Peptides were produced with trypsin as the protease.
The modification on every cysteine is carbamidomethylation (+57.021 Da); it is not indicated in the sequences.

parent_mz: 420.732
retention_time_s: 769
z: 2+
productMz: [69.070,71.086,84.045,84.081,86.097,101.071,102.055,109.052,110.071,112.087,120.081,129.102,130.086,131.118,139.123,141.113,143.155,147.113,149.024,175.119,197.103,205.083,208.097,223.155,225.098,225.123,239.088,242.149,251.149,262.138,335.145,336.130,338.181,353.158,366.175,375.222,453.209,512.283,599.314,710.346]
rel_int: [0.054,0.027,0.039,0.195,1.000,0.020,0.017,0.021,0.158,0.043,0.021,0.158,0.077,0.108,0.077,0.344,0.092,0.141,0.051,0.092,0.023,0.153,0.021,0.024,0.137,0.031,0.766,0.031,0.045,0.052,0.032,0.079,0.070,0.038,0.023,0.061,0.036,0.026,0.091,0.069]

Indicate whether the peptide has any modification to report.
None.

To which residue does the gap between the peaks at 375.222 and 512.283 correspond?
They sit 137.061 apart, and that matches histidine (H) (residue mass 137.059).

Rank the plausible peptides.
IQSHLDK (confidence 0.99)

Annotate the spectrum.
147.113 -> y1, 262.138 -> y2, 375.222 -> y3, 512.283 -> y4, 599.314 -> y5, 242.149 -> b2, 129.102 -> y1-H2O, 130.086 -> y1-NH3, 710.346 -> y6-NH3, 225.123 -> b2-NH3, 335.145 -> internal QSH-H2O, 338.181 -> internal SHL, 353.158 -> internal QSH, 366.175 -> internal HLD, 453.209 -> internal SHLD, 84.045 -> imm Q-NH3, 84.081 -> imm K-NH3, 86.097 -> imm L/I, 101.071 -> imm Q, 110.071 -> imm H

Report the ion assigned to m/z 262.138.
m/z 262.138: y2, the last 2 residues (DK), charge 1+.

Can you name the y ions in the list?
y1, y2, y3, y4 and y5.

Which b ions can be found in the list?
b2.

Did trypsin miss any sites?
The peptide contains none.